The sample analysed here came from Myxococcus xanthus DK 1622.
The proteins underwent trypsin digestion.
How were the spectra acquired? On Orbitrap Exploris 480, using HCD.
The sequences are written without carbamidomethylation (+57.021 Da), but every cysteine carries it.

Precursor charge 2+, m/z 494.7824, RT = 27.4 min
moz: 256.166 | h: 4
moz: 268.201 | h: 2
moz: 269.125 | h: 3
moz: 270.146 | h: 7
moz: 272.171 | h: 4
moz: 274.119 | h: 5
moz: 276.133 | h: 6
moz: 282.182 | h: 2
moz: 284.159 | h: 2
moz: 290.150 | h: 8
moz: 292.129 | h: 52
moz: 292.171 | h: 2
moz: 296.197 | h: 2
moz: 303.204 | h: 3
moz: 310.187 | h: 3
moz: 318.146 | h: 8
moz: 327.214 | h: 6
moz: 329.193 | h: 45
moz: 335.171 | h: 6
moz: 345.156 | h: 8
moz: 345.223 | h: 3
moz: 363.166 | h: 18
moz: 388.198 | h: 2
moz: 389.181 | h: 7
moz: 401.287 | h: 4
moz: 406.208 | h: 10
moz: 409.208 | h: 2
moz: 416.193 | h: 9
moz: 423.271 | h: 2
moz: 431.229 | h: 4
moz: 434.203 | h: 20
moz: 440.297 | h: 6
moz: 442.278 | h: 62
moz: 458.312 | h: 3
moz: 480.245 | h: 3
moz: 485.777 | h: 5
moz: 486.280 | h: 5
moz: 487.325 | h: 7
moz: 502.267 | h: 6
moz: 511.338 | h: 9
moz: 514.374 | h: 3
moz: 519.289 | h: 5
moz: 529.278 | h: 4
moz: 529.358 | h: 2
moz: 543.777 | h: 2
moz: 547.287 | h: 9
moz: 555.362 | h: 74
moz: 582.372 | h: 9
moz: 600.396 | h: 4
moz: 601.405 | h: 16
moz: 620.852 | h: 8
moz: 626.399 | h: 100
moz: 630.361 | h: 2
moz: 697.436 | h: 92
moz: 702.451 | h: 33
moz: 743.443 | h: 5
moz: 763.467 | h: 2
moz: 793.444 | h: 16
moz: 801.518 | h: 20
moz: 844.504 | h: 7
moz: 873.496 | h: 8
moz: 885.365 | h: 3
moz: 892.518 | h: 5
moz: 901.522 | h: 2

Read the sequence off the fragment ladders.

The neutral mass is 987.550 Da for the 2+ precursor at m/z 494.7824.

The y ions, taken from the C-terminus, build up from water plus a proton (19.018):
y2 272.171: +253.153 = a mass that would fit P + R
y3 329.193: +57.022 = G
y4 442.278: +113.085 = L/I
y5 555.362: +113.084 = L/I
y6 626.399: +71.037 = A
y7 697.436: +71.037 = A
y8 844.504: +147.068 = F
y9 901.522: +57.018 = G
From: last y ion; to: whole peptide (MH+); difference: 87.04 = S

The b ions, taken from the N-terminus, build up from a proton (1.007):
b ion 292.129: +291.122 = a mass that would fit Q + Y
b ion 363.166: +71.037 = A
b ion 434.203: +71.037 = A
b ion 547.287: +113.084 = L/I
b ion 873.496: +326.209 = an open gap
MH+ - H2O - last b ion: 97.05 = P

From b 873.496, y 272.171 and the neutral mass: 156.10 = R

The peptide matched here is SGFAALIGRP; its mass is calculated as 987.550 Da. The steps do not tell L from I, so the letters chosen there are not shown by the ladders.

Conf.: almost certain
Interpreted peaks:
272.171 y2
329.193 y3
442.278 y4
555.362 y5
626.399 y6
697.436 y7
844.504 y8
901.522 y9
292.129 b3
363.166 b4
434.203 b5
547.287 b6
873.496 b9
274.119 b3-H2O
345.156 b4-H2O
416.193 b5-H2O
529.278 b6-H2O
335.171 a4
406.208 a5
519.289 a6
485.777 precursor-H2O++
256.166 int(AAL)
276.133 int(GFA)
290.150 int(FAA)
327.214 int(IGR)
440.297 int(LIGR)
486.280 precursor-H2O++ 13C